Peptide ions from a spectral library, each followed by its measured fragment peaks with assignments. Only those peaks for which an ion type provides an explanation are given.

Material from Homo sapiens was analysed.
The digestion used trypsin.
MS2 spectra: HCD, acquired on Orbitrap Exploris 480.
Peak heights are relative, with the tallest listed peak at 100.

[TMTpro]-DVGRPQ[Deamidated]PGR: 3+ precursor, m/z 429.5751
  m/z: 112.09, abundance: 25.6, ann: R-17 immonium
  m/z: 158.09, abundance: 16.0, ann: y1-17
  m/z: 175.12, abundance: 88.7, ann: y1
  m/z: 278.15, abundance: 8.4, ann: y5(2+)
  m/z: 305.21, abundance: 16.1, ann: intact tag
  m/z: 312.17, abundance: 22.7, ann: y3-17
  m/z: 329.19, abundance: 80.7, ann: y3
  m/z: 366.72, abundance: 11.4, ann: b4(2+)
  m/z: 420.24, abundance: 57.3, ann: b1
  m/z: 434.24, abundance: 100.0, ann: y8(2+)
  m/z: 479.77, abundance: 12.7, ann: b6(2+)
  m/z: 519.31, abundance: 9.4, ann: b2
  m/z: 555.29, abundance: 82.4, ann: y5
  m/z: 751.38, abundance: 23.0, ann: y7-17
  m/z: 850.45, abundance: 12.0, ann: y8-17
Reliability: 98%

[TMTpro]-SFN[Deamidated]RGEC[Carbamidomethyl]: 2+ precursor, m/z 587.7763
  m/z: 120.08, abundance: 11.7, ann: F immonium
  m/z: 179.05, abundance: 64.5, ann: y1
  m/z: 290.08, abundance: 17.9, ann: y2-18
  m/z: 392.25, abundance: 16.4, ann: b1
  m/z: 405.72, abundance: 16.4, ann: b4(2+)
  m/z: 498.76, abundance: 20.4, ann: b6(2+)
  m/z: 504.19, abundance: 20.3, ann: y4-17
  m/z: 521.21, abundance: 100.0, ann: y4
  m/z: 539.31, abundance: 15.1, ann: b2
  m/z: 654.34, abundance: 42.2, ann: b3
  m/z: 783.31, abundance: 13.5, ann: y6
  m/z: 793.41, abundance: 16.8, ann: b4-17
  m/z: 850.43, abundance: 30.4, ann: b5-17
  m/z: 979.48, abundance: 15.1, ann: b6-17
Reliability: 99%

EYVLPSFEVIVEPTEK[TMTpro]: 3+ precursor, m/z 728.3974
  m/z: 120.08, abundance: 20.2, ann: F immonium
  m/z: 136.08, abundance: 10.0, ann: Y immonium
  m/z: 171.11, abundance: 10.3, ann: int. PT-28
  m/z: 181.10, abundance: 8.3, ann: int. PT-18
  m/z: 185.09, abundance: 8.9, ann: int. PS
  m/z: 185.16, abundance: 6.9, ann: int. VL-28
  m/z: 199.11, abundance: 12.3, ann: int. PT
  m/z: 213.16, abundance: 7.5, ann: int. VL
  m/z: 229.12, abundance: 6.6, ann: int. EV
  m/z: 265.12, abundance: 42.0, ann: a2
  m/z: 275.10, abundance: 7.3, ann: b2-18
  m/z: 293.11, abundance: 44.0, ann: b2
  m/z: 305.21, abundance: 13.1, ann: intact tag
  m/z: 314.15, abundance: 11.2, ann: int. PSF-18
  m/z: 332.16, abundance: 9.0, ann: int. PSF
  m/z: 374.17, abundance: 13.1, ann: b3-18
  m/z: 389.73, abundance: 22.1, ann: y4(2+)
  m/z: 392.18, abundance: 17.1, ann: b3
  m/z: 451.32, abundance: 55.1, ann: y1
  m/z: 461.20, abundance: 46.3, ann: int. PSFE
  m/z: 560.27, abundance: 44.2, ann: int. PSFEV
  m/z: 580.36, abundance: 34.0, ann: y2
  m/z: 673.35, abundance: 28.3, ann: int. PSFEVI
  m/z: 681.41, abundance: 36.0, ann: y3
  m/z: 760.45, abundance: 9.4, ann: y4-18
  m/z: 778.46, abundance: 100.0, ann: y4
  m/z: 889.49, abundance: 13.8, ann: y5-18
  m/z: 907.50, abundance: 11.7, ann: y5
  m/z: 965.46, abundance: 12.7, ann: b8
  m/z: 1006.57, abundance: 11.8, ann: y6
  m/z: 1064.53, abundance: 7.4, ann: b9
Reliability: 99%